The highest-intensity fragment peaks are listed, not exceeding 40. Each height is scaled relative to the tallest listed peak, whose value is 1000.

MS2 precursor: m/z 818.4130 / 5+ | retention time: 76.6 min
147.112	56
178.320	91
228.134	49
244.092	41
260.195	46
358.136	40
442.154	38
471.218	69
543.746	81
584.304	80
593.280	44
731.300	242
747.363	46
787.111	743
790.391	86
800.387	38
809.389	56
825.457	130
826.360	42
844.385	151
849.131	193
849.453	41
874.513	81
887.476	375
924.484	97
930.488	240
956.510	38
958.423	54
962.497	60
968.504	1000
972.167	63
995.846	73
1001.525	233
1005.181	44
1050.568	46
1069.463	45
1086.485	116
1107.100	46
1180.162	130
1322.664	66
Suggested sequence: APGGDDAFLNQVNEDADPSQLADARHLVIRGENASAILK (90%)
Theoretical neutral mass: 4087.0359 Da
What each peak is: 147.112 y1, 228.134 int(LN), 244.092 int(NE), 260.195 y2, 442.154 int(PGGDD), 471.218 int(QVNE), 731.300 b8, 787.111 y22^3, 825.457 y23^3, 844.385 b9, 849.131 y24^3, 874.513 y16^2, 887.476 y25^3, 930.488 y26^3, 958.423 b10, 968.504 y27^3, 1001.525 y28^3, 1069.463 b11-NH3, 1086.485 b11, 1180.162 y22^2

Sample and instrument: Species in the dataset: Yarrowia lipolytica and Rhodotorula toruloides. Sample details: strain: IFO0880; material: cells; method: label-free data-dependent acquisition, Orbitrap Fusion Lumos. Cleavage enzyme: trypsin. Fragmentation method: HCD.